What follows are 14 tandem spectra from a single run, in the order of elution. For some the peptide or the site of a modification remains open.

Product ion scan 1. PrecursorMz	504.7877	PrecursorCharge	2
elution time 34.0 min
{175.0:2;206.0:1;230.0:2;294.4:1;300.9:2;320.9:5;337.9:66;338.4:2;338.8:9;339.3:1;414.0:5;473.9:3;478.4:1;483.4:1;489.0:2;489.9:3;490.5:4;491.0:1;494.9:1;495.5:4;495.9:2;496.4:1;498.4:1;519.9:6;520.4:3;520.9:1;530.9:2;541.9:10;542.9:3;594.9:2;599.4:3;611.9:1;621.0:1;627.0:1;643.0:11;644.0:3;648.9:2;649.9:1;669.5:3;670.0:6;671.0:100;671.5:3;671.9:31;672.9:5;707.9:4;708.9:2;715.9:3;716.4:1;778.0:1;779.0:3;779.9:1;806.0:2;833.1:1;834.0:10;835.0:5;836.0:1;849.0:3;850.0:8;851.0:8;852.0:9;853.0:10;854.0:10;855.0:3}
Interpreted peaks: none
Candidate: no confident match

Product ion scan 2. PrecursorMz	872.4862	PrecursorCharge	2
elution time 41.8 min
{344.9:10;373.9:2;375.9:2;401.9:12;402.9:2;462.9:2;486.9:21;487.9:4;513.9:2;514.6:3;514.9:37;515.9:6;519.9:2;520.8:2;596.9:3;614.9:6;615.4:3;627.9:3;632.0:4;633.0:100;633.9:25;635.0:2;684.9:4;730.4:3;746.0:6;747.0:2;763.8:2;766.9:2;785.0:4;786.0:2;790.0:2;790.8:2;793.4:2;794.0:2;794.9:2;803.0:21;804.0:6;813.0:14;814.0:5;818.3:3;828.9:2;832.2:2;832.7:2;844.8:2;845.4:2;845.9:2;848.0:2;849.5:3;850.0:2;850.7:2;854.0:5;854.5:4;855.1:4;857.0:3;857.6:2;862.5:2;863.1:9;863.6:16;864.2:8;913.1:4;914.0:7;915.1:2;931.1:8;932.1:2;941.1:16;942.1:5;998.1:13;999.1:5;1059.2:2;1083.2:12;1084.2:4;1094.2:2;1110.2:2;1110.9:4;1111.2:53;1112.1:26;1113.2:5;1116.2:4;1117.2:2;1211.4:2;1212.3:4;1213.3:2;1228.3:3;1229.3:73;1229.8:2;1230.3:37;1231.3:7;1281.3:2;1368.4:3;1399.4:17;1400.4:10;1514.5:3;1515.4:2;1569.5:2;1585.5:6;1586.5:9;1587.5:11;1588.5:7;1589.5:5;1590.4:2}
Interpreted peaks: y1+ 375.9, y3+ 519.9, y4+ 633.0, y5+ 746.0, y6+ 803.0, y7+ 931.1, y8+ 1059.2, y9+ 1116.2, y10+ 1229.3, y12+ 1399.4, b1+ 344.9, b2+ 401.9, b3+ 514.9, b4+ 627.9, b5+ 684.9, b6+ 813.0, b7+ 941.1, b8+ 998.1, b9+ 1111.2, b11+ 1281.3, b12+ 1368.4, y10-NH3+ 1212.3, a2+ 373.9, a3+ 486.9, a9+ 1083.2, p-H2O++ 863.1, b2+ isotope 402.9, b3+ isotope 515.9, y4+ isotope 633.9, y5+ isotope 747.0, y6+ isotope 804.0, b6+ isotope 814.0, y7+ isotope 932.1, b7+ isotope 942.1, b8+ isotope 999.1, b9+ isotope 1112.1, y9+ isotope 1117.2, y10-NH3+ isotope 1213.3, y12+ isotope 1400.4
Candidate: [TMT6plex]-DGLP[Oxidation]GQQGLP[Oxidation]GSK[TMT6plex]
Reliability: probable

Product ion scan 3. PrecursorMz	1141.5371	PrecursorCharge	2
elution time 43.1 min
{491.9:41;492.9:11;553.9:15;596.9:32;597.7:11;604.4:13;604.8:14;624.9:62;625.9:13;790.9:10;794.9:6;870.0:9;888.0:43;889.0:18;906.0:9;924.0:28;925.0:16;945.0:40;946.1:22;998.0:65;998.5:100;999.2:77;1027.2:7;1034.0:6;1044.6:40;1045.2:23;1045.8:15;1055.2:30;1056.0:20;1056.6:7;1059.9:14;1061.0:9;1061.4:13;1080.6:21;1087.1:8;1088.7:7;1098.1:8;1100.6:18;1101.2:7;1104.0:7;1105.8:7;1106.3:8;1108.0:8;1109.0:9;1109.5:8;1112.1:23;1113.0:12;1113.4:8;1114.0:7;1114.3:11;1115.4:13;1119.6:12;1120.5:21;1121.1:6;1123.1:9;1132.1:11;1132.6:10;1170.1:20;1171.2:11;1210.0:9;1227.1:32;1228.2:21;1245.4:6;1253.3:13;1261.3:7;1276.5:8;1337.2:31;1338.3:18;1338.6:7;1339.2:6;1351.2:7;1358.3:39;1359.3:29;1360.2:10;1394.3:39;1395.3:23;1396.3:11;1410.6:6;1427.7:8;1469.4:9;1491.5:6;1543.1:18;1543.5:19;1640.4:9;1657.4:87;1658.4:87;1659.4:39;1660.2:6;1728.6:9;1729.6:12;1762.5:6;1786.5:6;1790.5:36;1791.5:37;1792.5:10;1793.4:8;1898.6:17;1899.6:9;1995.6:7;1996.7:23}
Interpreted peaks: y4+ 491.9, y8+ 888.0, y9+ 945.0, y11+ 1170.1, y12+ 1227.1, y13+ 1358.3, y16+ 1657.4, y19+ 1898.6, y20+ 1995.6, y20++ 998.5, b4+ 553.9, b5+ 624.9, b8+ 924.0, b9+ 1055.2, b10+ 1112.1, b12+ 1337.2, b13+ 1394.3, b14+ 1491.5, b17+ 1790.5, y8-H2O+ 870.0, b8-H2O+ 906.0, a9+ 1027.2, a17+ 1762.5, p-H2O++ 1132.1, y4+ isotope 492.9, b5+ isotope 625.9, y8+ isotope 889.0, b8+ isotope 925.0, y9+ isotope 946.1, b9+ isotope 1056.0, b10+ isotope 1113.0, y11+ isotope 1171.2, y12+ isotope 1228.2, b12+ isotope 1338.3, y13+ isotope 1359.3, b13+ isotope 1395.3, y16+ isotope 1658.4, b17+ isotope 1791.5, y19+ isotope 1899.6
Candidate: [TMT6plex]-GPP[Oxidation]GAP[Oxidation]GEMGPQGPP[Oxidation]GEP[Oxidation]GFR
Reliability: likely

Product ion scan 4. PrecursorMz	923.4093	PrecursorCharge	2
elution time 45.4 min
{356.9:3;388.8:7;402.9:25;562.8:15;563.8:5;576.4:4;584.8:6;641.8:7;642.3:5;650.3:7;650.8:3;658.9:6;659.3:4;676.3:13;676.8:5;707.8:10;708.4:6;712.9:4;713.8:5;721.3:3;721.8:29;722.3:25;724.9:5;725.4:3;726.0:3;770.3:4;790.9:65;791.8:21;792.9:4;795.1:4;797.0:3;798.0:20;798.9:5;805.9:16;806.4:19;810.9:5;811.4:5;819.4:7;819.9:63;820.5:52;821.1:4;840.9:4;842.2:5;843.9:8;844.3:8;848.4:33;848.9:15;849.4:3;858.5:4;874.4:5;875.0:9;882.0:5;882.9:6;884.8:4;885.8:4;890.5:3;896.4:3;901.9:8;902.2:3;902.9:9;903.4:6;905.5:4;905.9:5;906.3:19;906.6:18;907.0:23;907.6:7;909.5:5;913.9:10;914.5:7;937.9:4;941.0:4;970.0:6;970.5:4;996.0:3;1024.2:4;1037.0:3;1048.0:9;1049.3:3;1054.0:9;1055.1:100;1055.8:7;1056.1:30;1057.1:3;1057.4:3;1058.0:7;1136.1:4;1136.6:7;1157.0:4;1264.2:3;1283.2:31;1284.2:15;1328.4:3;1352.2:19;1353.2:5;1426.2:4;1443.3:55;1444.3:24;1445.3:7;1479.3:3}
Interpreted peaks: y4+ 402.9, y5+ 562.8, y7+ 790.9, y9+ 1048.0, y11+ 1264.2, y13+ 1479.3, b5+ 798.0, b7+ 1055.1, b9+ 1283.2, b10+ 1443.3, b12++ 819.9, b13++ 848.4, y8-H2O+ 901.9, b10-NH3+ 1426.2, y7+ isotope 791.8, b5+ isotope 798.9, b9+ isotope 1284.2, b10+ isotope 1444.3
Candidate: [TMT6plex]-HSQTDQEPMC[Carbamidomethyl]PVGM
Reliability: confident

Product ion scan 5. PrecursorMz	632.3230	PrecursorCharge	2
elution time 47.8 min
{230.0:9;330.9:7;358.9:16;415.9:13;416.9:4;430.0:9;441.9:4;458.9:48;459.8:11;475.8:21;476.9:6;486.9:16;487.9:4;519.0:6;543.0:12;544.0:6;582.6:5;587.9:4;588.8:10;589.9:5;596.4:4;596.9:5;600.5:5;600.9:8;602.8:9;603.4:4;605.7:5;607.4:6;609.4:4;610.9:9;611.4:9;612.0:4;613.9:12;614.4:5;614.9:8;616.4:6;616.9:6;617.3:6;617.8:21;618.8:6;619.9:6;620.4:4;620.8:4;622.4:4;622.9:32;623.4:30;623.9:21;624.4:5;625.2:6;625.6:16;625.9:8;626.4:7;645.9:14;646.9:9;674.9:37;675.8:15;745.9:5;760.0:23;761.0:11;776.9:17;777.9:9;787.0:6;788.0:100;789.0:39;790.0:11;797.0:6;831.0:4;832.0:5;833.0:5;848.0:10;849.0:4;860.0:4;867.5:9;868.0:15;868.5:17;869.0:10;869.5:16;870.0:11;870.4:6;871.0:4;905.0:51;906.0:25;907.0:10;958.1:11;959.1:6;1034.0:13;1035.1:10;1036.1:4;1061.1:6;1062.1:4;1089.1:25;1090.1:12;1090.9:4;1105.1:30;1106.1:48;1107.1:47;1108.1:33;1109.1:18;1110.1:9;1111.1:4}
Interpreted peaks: y4+ 475.8, y5+ 588.8, y6+ 645.9, y7+ 776.9, y8+ 848.0, y9+ 905.0, b1+ 358.9, b2+ 415.9, b3+ 486.9, b4+ 617.8, b5+ 674.9, b6+ 788.0, b8+ 958.1, b9+ 1089.1, y7-NH3+ 760.0, y8-NH3+ 831.0, a3+ 458.9, p-H2O++ 622.9, b2+ isotope 416.9, y4+ isotope 476.9, b3+ isotope 487.9, b4+ isotope 618.8, b5+ isotope 675.8, y7-NH3+ isotope 761.0, y7+ isotope 777.9, b6+ isotope 789.0, y8+ isotope 849.0, y9+ isotope 906.0, b8+ isotope 959.1, b9+ isotope 1090.1
Candidate: [TMT6plex]-EGAMGLP[Oxidation]GMR
Reliability: probable
Alternative assignments: [TMT6plex]-EGAMGLPGM[Oxidation]R (unlikely)
Positional isomers that this scan does not fully resolve.

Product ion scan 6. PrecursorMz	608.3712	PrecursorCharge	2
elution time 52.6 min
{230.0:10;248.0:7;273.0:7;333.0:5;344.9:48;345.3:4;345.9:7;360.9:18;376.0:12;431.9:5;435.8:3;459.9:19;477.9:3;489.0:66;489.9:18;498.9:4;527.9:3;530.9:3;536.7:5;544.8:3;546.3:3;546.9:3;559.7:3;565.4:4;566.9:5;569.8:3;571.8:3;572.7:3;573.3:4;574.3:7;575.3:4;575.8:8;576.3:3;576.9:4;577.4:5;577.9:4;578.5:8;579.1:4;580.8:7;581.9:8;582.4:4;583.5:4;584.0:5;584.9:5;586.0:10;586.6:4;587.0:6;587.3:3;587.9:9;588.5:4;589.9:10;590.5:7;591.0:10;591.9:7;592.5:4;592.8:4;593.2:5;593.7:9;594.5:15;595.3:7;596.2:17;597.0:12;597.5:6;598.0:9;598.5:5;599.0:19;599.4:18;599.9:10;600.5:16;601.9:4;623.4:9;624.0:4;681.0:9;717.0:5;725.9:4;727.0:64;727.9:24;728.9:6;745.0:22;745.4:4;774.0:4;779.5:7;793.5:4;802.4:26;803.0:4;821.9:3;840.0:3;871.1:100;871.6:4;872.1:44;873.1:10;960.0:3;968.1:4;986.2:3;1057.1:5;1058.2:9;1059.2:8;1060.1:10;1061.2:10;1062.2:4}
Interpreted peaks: y1+ 376.0, y2+ 489.0, y6+ 871.1, b1+ 344.9, b3+ 498.9, b5+ 727.0, y3-H2O+ 586.0, p-H2O++ 599.0, y2+ isotope 489.9, b5+ isotope 727.9
Candidate: [TMT6plex]-DPGLN[Deamidated]LK[TMT6plex]
Reliability: probable

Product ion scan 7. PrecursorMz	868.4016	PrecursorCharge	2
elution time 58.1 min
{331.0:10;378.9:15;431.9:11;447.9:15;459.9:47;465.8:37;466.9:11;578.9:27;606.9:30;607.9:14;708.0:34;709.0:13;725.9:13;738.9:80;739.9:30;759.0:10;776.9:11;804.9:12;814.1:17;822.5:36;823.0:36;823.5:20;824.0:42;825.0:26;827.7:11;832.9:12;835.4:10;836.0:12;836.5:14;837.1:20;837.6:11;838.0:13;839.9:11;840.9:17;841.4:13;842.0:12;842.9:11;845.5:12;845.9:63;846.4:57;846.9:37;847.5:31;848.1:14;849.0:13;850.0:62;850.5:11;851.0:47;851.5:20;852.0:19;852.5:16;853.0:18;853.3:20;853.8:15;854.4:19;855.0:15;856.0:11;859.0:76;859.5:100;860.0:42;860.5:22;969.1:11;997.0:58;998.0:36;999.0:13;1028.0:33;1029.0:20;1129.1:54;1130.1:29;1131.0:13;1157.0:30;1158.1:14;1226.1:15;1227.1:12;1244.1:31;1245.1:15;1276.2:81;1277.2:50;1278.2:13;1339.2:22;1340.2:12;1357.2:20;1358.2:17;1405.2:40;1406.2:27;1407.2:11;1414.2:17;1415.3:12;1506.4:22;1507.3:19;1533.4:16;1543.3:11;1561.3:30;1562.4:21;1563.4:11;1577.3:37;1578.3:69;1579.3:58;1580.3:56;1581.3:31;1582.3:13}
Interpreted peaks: y3+ 378.9, y6+ 738.9, y8+ 1028.0, y9+ 1129.1, y10+ 1276.2, y11+ 1405.2, b1+ 331.0, b2+ 459.9, b3+ 606.9, b4+ 708.0, b6+ 997.0, b8+ 1244.1, b9+ 1357.2, b10+ 1414.2, b11+ 1561.3, b5-H2O+ 850.0, b8-H2O+ 1226.1, b9-H2O+ 1339.2, b11-H2O+ 1543.3, a2+ 431.9, a6+ 969.1, y5+ or a3+ 578.9, p-H2O++ 859.0, b3+ isotope 607.9, b4+ isotope 709.0, y6+ isotope 739.9, b6+ isotope 998.0, y8+ isotope 1029.0, y9+ isotope 1130.1, b8-H2O+ isotope 1227.1, b8+ isotope 1245.1, y10+ isotope 1277.2, b9-H2O+ isotope 1340.2, b9+ isotope 1358.2, y11+ isotope 1406.2, b10+ isotope 1415.3, b11+ isotope 1562.4
Candidate: [TMT6plex]-TQ[Deamidated]FTC[Carbamidomethyl]EC[Carbamidomethyl]SIGFR
Reliability: confident

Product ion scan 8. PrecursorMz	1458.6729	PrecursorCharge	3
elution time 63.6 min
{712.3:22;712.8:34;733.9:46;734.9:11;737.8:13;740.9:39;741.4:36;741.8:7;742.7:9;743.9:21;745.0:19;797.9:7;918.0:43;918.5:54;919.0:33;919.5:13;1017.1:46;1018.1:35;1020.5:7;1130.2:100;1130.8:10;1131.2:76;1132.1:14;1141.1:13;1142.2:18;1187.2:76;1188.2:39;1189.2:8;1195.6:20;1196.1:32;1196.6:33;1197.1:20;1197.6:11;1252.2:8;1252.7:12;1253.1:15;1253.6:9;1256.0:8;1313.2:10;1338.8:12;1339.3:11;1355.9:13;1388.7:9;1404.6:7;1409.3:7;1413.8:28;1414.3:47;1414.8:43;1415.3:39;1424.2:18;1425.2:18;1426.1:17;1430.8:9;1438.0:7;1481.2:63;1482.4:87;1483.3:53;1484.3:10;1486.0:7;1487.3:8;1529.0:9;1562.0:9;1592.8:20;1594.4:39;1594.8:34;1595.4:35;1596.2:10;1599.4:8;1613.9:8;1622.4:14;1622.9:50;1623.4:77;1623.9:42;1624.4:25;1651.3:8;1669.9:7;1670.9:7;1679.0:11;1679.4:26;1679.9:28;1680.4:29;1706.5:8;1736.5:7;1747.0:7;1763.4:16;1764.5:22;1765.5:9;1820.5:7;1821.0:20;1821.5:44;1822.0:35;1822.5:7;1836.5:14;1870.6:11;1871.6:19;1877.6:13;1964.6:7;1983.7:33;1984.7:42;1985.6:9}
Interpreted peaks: y15+++ 712.8, y27++ 1822.0, b18++ 1256.0, y28+++ or b27-H2O+++ 1252.7
Candidate: [TMT6plex]-C[Carbamidomethyl]IDLC[Carbamidomethyl]PN[Deamidated]GM[Oxidation]TK[TMT6plex]AENGTC[Carbamidomethyl]IDIDEC[Carbamidomethyl]K[TMT6plex]DGTHQC[Carbamidomethyl]R selected as M+1
Reliability: unlikely
Alternative assignments: [TMT6plex]-C[Carbamidomethyl]IDLC[Carbamidomethyl]PNGM[Oxidation]TK[TMT6plex]AEN[Deamidated]GTC[Carbamidomethyl]IDIDEC[Carbamidomethyl]K[TMT6plex]DGTHQC[Carbamidomethyl]R selected as M+1 (unlikely)

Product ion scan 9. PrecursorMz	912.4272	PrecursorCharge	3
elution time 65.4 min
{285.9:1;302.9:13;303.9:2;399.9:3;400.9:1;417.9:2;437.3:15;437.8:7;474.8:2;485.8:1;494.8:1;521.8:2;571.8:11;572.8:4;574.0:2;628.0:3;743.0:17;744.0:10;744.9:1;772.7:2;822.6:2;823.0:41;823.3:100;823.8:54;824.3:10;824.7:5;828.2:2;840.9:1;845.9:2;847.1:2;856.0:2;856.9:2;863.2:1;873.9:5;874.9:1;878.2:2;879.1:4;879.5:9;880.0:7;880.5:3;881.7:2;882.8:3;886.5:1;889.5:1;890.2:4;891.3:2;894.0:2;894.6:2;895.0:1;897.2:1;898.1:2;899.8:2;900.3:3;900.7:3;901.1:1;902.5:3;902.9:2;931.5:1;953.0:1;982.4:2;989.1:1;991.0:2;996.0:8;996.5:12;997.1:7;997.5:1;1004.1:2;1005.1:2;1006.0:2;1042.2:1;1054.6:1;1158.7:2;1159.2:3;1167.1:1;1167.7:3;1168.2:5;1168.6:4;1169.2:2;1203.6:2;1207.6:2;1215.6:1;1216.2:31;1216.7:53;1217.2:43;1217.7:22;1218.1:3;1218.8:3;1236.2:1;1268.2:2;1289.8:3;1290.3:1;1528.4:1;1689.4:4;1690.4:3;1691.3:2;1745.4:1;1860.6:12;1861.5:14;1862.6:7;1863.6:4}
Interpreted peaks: none
Candidate: none found

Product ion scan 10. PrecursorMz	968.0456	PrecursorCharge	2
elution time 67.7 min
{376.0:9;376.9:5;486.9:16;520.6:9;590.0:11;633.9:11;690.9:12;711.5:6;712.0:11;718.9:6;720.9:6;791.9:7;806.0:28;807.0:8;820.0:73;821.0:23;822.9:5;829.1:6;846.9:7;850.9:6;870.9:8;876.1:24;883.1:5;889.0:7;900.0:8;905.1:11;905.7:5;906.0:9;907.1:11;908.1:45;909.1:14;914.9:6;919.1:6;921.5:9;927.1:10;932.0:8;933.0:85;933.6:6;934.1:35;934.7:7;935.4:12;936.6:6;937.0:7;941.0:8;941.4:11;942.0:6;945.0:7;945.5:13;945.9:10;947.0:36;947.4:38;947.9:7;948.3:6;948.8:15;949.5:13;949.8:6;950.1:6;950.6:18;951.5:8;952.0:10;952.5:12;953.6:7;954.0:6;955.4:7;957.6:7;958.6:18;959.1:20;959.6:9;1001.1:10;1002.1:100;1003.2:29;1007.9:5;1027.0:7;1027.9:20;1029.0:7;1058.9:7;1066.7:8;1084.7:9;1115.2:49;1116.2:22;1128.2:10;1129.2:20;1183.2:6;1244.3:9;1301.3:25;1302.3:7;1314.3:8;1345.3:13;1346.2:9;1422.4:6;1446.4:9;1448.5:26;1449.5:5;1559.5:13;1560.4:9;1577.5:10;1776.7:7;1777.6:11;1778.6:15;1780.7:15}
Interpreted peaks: y1+ 376.0, y3+ 590.0, y5+ 806.0, y6+ 905.1, y7+ 1002.1, y8+ 1115.2, y9+ 1244.3, y10+ 1301.3, y11+ 1448.5, b2+ 486.9, b3+ 633.9, b5+ 820.0, b6+ 933.0, b8+ 1129.2, b10+ 1345.3, b11+ 1446.4, b12+ 1559.5, a5+ 791.9, p-H2O++ 958.6, y5+ isotope 807.0, b5+ isotope 821.0, y7+ isotope 1003.2, y8+ isotope 1116.2, y10+ isotope 1302.3, b10+ isotope 1346.2, y11+ isotope 1449.5, b12+ isotope 1560.4
Candidate: [TMT6plex]-Q[Deamidated]QFGELPVSETLK[TMT6plex]
Reliability: likely
Alternative assignments: [TMT6plex]-QQ[Deamidated]FGELPVSETLK[TMT6plex] (unlikely)
Positional isomers that this scan does not fully resolve.

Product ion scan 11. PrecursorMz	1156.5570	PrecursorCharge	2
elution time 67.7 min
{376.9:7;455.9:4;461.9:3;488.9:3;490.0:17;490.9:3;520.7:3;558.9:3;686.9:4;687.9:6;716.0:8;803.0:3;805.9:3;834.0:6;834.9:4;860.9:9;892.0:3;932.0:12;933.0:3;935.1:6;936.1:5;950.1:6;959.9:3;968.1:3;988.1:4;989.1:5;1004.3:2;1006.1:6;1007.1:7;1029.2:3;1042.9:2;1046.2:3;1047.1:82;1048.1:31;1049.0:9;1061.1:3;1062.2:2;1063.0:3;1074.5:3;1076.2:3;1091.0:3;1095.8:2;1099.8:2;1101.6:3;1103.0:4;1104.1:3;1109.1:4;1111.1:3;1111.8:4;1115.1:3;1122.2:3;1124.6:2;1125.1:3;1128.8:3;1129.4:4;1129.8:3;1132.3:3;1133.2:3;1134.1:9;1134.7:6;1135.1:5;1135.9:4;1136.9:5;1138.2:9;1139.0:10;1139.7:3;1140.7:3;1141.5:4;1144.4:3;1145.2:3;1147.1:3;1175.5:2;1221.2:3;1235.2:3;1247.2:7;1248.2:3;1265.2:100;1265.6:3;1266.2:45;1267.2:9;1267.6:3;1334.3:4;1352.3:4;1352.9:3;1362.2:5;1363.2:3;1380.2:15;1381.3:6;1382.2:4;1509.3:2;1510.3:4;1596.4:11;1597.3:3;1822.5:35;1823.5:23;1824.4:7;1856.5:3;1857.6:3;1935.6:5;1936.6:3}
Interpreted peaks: y4+ 455.9, y8+ 860.9, y10+ 1061.1, y12+ 1265.2, y13+ 1380.2, y14+ 1509.3, y15+ 1596.4, y17+ 1822.5, y18++ 968.1, b1+ 376.9, b2+ 490.0, b4+ 716.0, b5+ 803.0, b6+ 932.0, b7+ 1047.1, b10+ 1352.3, b15+ 1856.5, y12-H2O+ 1247.2, y13-H2O+ 1362.2, b7-H2O+ 1029.2, b10-H2O+ 1334.3, a8+ 1076.2, b2+ isotope 490.9, b6+ isotope 933.0, b7+ isotope 1048.1, y10+ isotope 1062.2, y13+ isotope 1381.3, y15+ isotope 1597.3, y17+ isotope 1823.5, b15+ isotope 1857.6
Candidate: [TMT6plex]-FLPESEN[Deamidated]GFTVSC[Carbamidomethyl]GTPSPR
Reliability: confident

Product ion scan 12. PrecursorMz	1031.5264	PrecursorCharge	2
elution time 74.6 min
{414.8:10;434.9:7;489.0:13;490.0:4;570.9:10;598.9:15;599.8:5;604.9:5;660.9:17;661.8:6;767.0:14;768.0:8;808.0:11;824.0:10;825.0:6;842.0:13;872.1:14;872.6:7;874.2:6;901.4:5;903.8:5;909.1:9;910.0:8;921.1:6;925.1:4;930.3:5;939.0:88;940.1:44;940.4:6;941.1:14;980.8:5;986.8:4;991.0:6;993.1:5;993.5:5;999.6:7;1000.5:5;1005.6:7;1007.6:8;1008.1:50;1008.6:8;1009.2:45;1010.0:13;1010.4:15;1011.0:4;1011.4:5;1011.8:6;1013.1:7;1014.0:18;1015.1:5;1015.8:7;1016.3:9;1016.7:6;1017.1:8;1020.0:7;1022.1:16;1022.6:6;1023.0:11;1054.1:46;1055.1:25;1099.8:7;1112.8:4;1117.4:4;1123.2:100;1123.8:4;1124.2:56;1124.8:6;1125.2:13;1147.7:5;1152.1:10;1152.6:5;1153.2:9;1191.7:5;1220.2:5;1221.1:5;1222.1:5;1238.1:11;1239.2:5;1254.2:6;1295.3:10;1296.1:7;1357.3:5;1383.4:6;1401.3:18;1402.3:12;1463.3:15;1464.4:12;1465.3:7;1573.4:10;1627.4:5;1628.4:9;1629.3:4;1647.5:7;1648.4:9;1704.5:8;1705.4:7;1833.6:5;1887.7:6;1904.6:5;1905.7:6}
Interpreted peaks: y3+ 434.9, y5+ 660.9, y6+ 808.0, y7+ 909.1, y8+ 1008.1, y9+ 1123.2, y10+ 1238.1, y11+ 1295.3, y13+ 1463.3, y15+ 1647.5, y16+ 1704.5, b3+ 414.8, b5+ 598.9, b7+ 767.0, b9+ 939.0, b10+ 1054.1, b11+ 1153.2, b12+ 1254.2, b13+ 1401.3, b15+ 1627.4, y10-H2O+ 1220.2, y10-NH3+ 1221.1, b9-H2O+ 921.1, b13-H2O+ 1383.4, a5+ 570.9, b8+ or y15++ 824.0, p-H2O++ 1022.1, b5+ isotope 599.8, y5+ isotope 661.8, b7+ isotope 768.0, b9+ isotope 940.1, b10+ isotope 1055.1, y10+ isotope 1239.2, y11+ isotope 1296.1, b13+ isotope 1402.3, y13+ isotope 1464.4, y16+ isotope 1705.4
Candidate: [TMT6plex]-GAGPSPAGDDVTFPEFLR
Reliability: confident

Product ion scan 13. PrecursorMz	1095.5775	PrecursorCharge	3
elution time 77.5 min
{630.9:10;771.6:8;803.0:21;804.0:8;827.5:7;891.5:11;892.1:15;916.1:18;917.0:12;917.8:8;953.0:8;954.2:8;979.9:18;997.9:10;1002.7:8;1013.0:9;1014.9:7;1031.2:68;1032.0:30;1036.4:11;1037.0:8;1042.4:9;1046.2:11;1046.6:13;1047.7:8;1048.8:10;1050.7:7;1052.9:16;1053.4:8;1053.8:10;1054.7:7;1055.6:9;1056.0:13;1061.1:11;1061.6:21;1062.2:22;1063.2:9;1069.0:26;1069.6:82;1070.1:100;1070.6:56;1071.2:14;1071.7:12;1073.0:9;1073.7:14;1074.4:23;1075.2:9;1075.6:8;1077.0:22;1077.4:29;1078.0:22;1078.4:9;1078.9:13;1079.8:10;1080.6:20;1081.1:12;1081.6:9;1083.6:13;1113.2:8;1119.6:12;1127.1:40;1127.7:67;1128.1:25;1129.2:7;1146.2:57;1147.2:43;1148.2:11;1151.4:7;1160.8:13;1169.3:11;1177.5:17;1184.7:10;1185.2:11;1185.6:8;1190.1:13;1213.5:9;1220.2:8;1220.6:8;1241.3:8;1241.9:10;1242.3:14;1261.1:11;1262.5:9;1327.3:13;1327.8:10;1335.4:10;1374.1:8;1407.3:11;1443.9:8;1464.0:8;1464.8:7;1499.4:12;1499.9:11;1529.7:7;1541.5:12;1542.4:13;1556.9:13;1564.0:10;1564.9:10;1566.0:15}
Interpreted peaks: y11+ 1541.5, y12++ 827.5, y15++ 1013.0, y16++ 1070.1, y17++ 1127.7, y19++ 1241.3, y23++ 1464.0, b7+ 1031.2, b8+ 1146.2, b9-H2O+ 1242.3, b6+ or b14++ 916.1, b7+ isotope 1032.0, b8+ isotope 1147.2, y11+ isotope 1542.4
Candidate: [TMT6plex]-ELTTEIDN[Deamidated]NIEQISSYK[TMT6plex]SEITELR
Reliability: likely
Alternative assignments: [TMT6plex]-ELTTEIDNN[Deamidated]IEQISSYK[TMT6plex]SEITELR (unlikely)
Positional isomers that this scan does not fully resolve.

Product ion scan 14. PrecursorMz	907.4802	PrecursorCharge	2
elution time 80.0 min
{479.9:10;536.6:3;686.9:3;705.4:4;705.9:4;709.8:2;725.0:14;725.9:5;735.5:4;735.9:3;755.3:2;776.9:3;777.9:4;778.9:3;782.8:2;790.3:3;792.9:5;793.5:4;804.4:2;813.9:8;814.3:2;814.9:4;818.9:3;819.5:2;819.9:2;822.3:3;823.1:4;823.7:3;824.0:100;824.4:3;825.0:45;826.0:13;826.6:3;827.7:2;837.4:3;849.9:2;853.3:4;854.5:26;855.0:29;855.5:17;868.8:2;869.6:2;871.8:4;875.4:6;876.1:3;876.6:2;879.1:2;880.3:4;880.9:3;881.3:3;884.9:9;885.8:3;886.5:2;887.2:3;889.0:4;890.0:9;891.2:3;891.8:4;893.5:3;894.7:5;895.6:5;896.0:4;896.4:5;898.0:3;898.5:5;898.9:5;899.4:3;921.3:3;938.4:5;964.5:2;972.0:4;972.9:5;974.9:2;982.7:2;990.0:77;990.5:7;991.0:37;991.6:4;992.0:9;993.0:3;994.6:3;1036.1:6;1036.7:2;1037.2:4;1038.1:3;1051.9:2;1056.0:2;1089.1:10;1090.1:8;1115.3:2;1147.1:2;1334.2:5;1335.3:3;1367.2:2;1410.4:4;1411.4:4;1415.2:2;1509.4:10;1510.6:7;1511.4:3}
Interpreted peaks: y7+ 777.9, y9+ 990.0, y10+ 1089.1, b5+ 725.0, b6+ 824.0, b7+ 921.3, b8+ 1036.1, b11+ 1410.4, b12+ 1509.4, y8-NH3+ 876.1, b3-NH3+ 479.9, b9-H2O+ 1115.3, b5+ isotope 725.9, y10+ isotope 1090.1, b11+ isotope 1411.4, b12+ isotope 1510.6
Candidate: [TMT6plex]-GLPDLVPDPNYVQAS
Reliability: possible

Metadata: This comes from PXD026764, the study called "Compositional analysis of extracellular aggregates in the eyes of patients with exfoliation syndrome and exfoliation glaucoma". Species: Homo sapiens. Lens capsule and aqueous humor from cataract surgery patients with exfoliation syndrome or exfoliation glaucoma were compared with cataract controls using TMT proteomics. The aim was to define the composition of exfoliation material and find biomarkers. Capsules decellularized, lysed in SDS, S-trap trypsin digestion, TMT 11-plex labeling, pH 9 reversed-phase step elution by ACN percentage, then low-pH C18 nanoLC on Orbitrap Fusion with MS3 reporter detection. Sample details: material: lens capsule; fraction: 21% acetonitrile elution step. Proteins were cut into peptides with trypsin. The instrument was Orbitrap Fusion, and the fragmentation method was CID. Fragments were measured at unit resolution, so match them within 0.5 m/z.